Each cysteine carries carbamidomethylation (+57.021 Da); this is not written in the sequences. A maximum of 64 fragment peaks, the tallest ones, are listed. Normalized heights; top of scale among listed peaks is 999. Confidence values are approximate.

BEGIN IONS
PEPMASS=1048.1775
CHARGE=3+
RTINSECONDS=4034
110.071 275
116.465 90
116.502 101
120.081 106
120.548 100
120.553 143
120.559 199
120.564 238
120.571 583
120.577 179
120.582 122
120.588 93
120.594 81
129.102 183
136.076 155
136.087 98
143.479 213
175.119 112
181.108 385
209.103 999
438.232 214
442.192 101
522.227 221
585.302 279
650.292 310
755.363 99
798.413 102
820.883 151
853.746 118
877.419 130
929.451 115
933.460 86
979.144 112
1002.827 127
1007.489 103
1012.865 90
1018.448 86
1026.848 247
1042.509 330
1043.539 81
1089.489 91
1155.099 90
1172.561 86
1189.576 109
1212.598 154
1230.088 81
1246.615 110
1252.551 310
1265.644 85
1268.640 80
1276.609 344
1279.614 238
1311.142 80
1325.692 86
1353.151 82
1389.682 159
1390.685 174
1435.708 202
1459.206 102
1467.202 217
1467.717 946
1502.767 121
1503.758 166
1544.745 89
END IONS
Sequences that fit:
1. HAPTDQPGVDAYKQ[+0.9840]MLISM[+15.9949]LMNVFYQK, toss-up
2. HAPTDQPGVDAYKQMLISM[+15.9949]LMNVFYQK as its M+1 isotope, toss-up
The 1 Da shift has two readings: isotope or deamidation.
Protein's organism: Caenorhabditis elegans
Measured neutral mass: 3141.511 Da
Matched peaks, taking the likeliest candidate: 110.07 [imm(H)], 120.08 [imm(F)], 129.10 [y1-H2O], 136.08 [imm(Y)], 181.11 [a2], 209.10 [b2], 438.23 [y3], 442.19 [internal PTDQ], 522.23 [b5], 585.30 [y4], 650.29 [b6], 755.36 [b14^2], 798.41 [y6], 820.88 [b15^2], 877.42 [b16^2], 929.45 [y7], 1018.45 [b10], 1042.51 [parent-NH3^3], 1089.49 [b11], 1172.56 [y9-NH3], 1189.58 [y9], 1230.09 [b22^2], 1252.55 [b12], 1276.61 [y10], 1279.61 [b23^2], 1311.14 [y22^2], 1325.69 [y11-CH4SO], 1353.15 [b24^2], 1389.68 [y11], 1390.69 [y11 iso1], 1435.71 [y25-CH4SO^2], 1459.21 [y25-NH3^2], 1467.72 [y25^2], 1502.77 [y12], 1503.76 [y12 iso1]

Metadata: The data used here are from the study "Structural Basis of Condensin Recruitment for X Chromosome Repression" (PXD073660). Sample origin: Caenorhabditis elegans. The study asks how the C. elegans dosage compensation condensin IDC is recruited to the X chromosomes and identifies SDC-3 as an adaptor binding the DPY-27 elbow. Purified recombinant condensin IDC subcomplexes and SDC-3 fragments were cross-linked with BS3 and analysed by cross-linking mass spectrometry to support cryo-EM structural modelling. The sample: treatment: BS3 cross-linking; dose: 0.5 mM BS3; extract: in-gel trypsin digest of cross-linked bands. Proteolysis was carried out with trypsin. Mass spectrometer used: Orbitrap Ascend.